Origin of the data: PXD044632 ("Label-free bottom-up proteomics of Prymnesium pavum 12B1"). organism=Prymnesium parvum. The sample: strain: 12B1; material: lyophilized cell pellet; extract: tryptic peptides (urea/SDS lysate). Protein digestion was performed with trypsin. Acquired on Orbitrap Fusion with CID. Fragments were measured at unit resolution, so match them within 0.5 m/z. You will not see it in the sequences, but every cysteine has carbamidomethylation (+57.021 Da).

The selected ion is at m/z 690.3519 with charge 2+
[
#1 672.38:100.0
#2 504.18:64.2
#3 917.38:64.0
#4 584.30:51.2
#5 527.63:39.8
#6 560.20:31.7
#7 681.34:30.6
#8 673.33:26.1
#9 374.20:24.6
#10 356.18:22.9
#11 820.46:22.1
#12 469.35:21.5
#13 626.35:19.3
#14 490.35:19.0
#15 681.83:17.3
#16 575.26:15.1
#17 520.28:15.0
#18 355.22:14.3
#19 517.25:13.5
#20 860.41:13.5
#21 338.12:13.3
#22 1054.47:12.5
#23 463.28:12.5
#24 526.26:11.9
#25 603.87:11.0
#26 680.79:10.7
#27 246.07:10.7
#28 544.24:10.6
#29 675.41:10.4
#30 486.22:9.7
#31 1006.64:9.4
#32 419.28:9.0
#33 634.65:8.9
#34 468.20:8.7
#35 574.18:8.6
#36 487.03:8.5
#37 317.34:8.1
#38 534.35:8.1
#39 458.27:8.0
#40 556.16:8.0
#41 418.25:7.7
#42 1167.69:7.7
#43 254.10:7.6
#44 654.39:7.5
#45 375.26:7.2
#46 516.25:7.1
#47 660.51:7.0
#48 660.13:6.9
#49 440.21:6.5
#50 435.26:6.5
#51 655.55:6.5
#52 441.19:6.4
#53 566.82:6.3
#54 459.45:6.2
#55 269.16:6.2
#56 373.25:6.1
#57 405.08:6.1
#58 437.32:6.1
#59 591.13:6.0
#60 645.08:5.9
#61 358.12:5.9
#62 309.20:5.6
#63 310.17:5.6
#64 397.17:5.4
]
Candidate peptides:
- VLLHGNADADQAR	firm, 99%
Modifications: none; Chemical formula: C57H94N20O20; Calculated monoisotopic mass: 1378.6953 Da
Fragment assignments: {"246.07": "y(2)", "338.12": "y(6)²⁺", "356.18": "y(3)-H2O", "374.20": "y(3)", "375.26": "y(3) M+1", "435.26": "a(4)", "463.28": "b(4)", "504.18": "b(10)²⁺", "520.28": "b(5)", "527.63": "y(10)²⁺", "560.20": "y(5)", "584.30": "y(11)²⁺", "675.41": "y(6)", "681.34": "precursor-H2O²⁺", "820.46": "b(8)", "860.41": "y(8)", "917.38": "y(9)", "1054.47": "y(10)", "1167.69": "y(11)"}